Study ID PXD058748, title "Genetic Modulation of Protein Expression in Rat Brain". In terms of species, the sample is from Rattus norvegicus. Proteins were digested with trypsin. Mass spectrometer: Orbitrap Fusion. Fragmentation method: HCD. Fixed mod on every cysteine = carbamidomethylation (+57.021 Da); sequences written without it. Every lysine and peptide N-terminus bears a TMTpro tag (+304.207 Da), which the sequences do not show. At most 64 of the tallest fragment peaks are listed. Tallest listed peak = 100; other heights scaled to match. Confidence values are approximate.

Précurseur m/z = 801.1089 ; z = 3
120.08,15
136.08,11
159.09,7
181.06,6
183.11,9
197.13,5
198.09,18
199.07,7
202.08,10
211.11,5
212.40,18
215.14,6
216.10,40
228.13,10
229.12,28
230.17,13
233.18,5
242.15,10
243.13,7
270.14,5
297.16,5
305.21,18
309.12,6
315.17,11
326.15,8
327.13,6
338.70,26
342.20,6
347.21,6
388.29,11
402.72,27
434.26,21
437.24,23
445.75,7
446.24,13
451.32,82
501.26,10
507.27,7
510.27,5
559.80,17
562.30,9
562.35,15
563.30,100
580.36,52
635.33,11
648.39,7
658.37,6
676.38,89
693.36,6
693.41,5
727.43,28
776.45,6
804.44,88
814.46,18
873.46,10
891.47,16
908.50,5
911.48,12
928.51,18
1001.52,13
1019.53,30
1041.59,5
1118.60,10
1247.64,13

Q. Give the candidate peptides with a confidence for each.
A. EELQSQVELLNSFEK
How sure: confident, 99%
Not ruled out: none close

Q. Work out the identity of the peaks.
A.
| m/z | ion |
|---|---|
| 120.08 | F immonium |
| 198.09 | int(QS-H2O) |
| 202.08 | int(NS) |
| 211.11 | int(VE-H2O) |
| 215.14 | int(EL-CO) |
| 216.10 | int(QS) |
| 228.13 | int(QV) |
| 229.12 | int(VE) |
| 242.15 | int(LQ) |
| 243.13 | int(EL) |
| 297.16 | int(SQV-H2O) |
| 305.21 | intact tag |
| 315.17 | int(SQV) |
| 342.20 | int(VEL) |
| 434.26 | b1 |
| 451.32 | y1 |
| 562.35 | y2-H2O |
| 563.30 | b2 |
| 580.36 | y2 |
| 648.39 | a3 |
| 658.37 | b3-H2O |
| 676.38 | b3 |
| 727.43 | y3 |
| 776.45 | a4 |
| 804.44 | b4 |
| 814.46 | y4 |
| 873.46 | b5-H2O |
| 891.47 | b5 |
| 911.48 | y5-NH3 |
| 928.51 | y5 |
| 1001.52 | b6-H2O |
| 1019.53 | b6 |
| 1041.59 | y6 |
| 1118.60 | b7 |
| 1247.64 | b8 |

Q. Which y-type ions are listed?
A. y1, y2, y3, y4, y5 and y6.

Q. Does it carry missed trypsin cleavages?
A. None present.

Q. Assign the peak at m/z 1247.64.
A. The ion at m/z 1247.64 is b8, corresponding to the first 8 residues (EELQSQVE), charge 1+.

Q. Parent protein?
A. Tripeptidyl-peptidase 2 (Tpp2, Q64560), residues 172 to 186.